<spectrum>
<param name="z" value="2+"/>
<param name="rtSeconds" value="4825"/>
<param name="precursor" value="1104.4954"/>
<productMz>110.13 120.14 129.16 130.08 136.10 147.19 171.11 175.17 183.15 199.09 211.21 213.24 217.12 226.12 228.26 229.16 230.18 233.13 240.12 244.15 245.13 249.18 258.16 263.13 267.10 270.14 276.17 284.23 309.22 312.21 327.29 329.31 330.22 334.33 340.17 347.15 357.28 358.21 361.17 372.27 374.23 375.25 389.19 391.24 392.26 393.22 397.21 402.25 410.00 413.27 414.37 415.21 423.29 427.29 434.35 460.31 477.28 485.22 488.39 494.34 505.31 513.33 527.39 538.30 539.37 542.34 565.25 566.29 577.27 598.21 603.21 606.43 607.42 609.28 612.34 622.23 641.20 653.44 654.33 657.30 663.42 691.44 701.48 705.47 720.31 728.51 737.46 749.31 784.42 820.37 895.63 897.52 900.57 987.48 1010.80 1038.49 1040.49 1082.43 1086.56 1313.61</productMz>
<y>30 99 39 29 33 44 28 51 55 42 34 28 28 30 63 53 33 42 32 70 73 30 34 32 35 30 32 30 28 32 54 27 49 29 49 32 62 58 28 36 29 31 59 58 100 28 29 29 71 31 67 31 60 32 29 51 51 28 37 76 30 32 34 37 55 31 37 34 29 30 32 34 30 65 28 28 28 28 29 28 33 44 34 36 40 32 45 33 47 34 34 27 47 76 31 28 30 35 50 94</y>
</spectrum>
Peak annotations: 147.19 [y1 +K] | 276.17 [y2 +E] | 423.29 [y3 +F] | 494.34 [y4 +A] | 609.28 [y5 +D] | 737.46 [y6 +Q] | 900.57 [y7 +Y] | 987.48 [y8 +S] | 1313.61 [y11 +PTQ] | 657.30 [y11^2+] | 505.31 [b4] | 129.16 [y1-H2O] | 340.17 [b3-H2O] | 749.31 [b6-H2O] | 330.22 [a3] | 120.14 [immonium F] | 136.10 [immonium Y]
Leading candidate: IN(+0.98)EFFDQPTQSYQDAFEK
How sure: 75%
Could also be: INEFFDQ(+0.98)PTQSYQDAFEK, 15%
The peaks do not settle the modification site.
Neutral mass: 2206.976 Da

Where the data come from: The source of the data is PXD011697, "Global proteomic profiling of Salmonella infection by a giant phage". Sample source (organism): Salmonella phage SPN3US. The sample: material: cells; medium: M9CA medium with glucose. Protein cleavage by trypsin. Measured on Orbitrap Fusion Lumos. Low-resolution MS/MS; allow 0.5 m/z on fragment masses.